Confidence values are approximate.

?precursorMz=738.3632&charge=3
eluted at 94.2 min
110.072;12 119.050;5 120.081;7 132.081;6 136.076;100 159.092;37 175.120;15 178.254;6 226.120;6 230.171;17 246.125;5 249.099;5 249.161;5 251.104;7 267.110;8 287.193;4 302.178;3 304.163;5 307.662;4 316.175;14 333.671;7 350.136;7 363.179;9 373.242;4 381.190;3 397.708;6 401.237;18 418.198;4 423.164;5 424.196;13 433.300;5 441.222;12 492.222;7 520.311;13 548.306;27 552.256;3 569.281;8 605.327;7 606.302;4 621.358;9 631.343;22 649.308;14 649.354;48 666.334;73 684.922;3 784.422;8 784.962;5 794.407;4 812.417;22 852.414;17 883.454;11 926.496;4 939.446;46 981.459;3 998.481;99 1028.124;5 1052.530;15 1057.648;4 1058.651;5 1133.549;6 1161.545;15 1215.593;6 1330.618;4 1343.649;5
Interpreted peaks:
H immonium	110.072
F immonium	120.081
Y immonium	136.076
W immonium	159.092
y1	175.120
internal PQ	226.120
cleaved tag	230.171
internal HE-H2O	249.099
internal HE	267.110
b1	287.193
y2	304.163
y5 2+	333.671
internal YAD	350.136
internal PQH	363.179
a2	373.242
b2	401.237
y6-NH3 2+	418.198
y3-NH3	424.196
y3	441.222
internal PQHE	492.222
a3	520.311
b3	548.306
y4-NH3	552.256
y4	569.281
a4	621.358
b4-H2O	631.343
y5-NH3	649.308
b4	649.354
y5	666.334
a5	784.422
b5-H2O	794.407
b5	812.417
y6	852.414
b6	883.454
y7	939.446
b7-NH3	981.459
b7	998.481
y8	1052.530
a8	1133.549
b8	1161.545
y9	1215.593
y10	1330.618
b10-H2O	1343.649
Top hit: (+229.16)-GNFTYADYLSWPQHER, 99%
PTMs: a TMT 6/10/11-plex tag on the N-terminus; Formula: C99[13C]4H142N25[15N]O29; Calculated monoisotopic mass: 2212.0541 Da; Mass error: +6.2 ppm; Bond coverage: 15 of 15; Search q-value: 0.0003

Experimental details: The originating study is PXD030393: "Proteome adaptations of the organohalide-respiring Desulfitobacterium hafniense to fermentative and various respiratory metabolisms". This one is from Desulfitobacterium hafniense DCB-2. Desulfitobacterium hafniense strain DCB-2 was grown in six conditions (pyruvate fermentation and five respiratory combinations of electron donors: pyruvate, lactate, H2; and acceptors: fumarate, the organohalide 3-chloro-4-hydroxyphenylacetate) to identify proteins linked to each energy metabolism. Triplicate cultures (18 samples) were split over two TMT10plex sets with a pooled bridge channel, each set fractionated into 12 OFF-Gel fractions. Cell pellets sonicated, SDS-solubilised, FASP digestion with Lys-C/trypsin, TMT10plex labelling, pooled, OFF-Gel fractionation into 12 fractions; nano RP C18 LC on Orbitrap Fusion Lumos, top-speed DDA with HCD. Sample conditions: strain: DCB-2; material: cells; extract: OFF-Gel peptide fraction; fraction: 05. The digestion used trypsin. The peptide ions were fragmented by HCD; the mass spectrometer was Orbitrap Fusion Lumos.